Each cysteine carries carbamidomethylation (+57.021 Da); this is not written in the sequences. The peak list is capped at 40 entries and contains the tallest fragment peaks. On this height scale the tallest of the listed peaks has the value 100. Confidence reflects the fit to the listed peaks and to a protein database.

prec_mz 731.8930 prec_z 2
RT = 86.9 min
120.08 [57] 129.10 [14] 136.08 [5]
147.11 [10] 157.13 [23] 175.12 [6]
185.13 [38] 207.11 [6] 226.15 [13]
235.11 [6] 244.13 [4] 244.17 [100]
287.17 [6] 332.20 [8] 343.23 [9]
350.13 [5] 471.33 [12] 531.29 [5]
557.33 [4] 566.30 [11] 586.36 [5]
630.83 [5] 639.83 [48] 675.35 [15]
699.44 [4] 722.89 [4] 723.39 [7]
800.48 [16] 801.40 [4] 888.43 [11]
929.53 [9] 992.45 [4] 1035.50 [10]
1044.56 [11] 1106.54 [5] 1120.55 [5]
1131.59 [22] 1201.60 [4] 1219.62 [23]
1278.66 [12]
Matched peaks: {"y2": 244.17, "immonium F": 120.08, "y11^2": 639.83, "b2": 185.13, "b11": 1219.62, "a2": 157.13, "y10": 1131.59, "y7": 800.48, "y12^2": 675.35, "y1-H2O": 129.10, "y2-H2O": 226.15, "y11": 1278.66, "y4": 471.33, "y9": 1044.56, "y10^2": 566.30, "y1": 147.11, "y8": 929.53, "y3": 343.23, "b3": 332.20, "precursor-H2O^2 M+1": 723.39, "int FS-CO": 207.11, "int FS": 235.11, "b10": 1120.55, "y11-H2O^2": 630.83, "int FSD": 350.13, "y5": 586.36, "y6": 699.44, "b11-H2O": 1201.60, "b9": 992.45, "precursor-H2O^2": 722.89, "int DK": 244.13}
Top candidate: LAFSDETLDKVPK
Confidence in the match: 99%
PTMs: none
Formula: C66H107N15O22
Calculated mass: 1461.7715 Da
Error: -0.0 ppm
Explained intensity: 90%
Source protein: Spondin-1 (SPON1, Q9HCB6)
Residues: 27-39
Measured neutral mass: 1461.771 Da

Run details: Sample from Homo sapiens. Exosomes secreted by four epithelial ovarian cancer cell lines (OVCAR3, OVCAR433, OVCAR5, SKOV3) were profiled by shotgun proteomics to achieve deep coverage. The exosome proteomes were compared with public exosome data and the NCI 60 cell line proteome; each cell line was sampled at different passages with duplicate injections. Experimental condition: strain: OVCAR3; material: exosomes from cell culture; health: epithelial ovarian cancer; method: Q Exactive LC-MS/MS. The spectra were recorded with HCD fragmentation.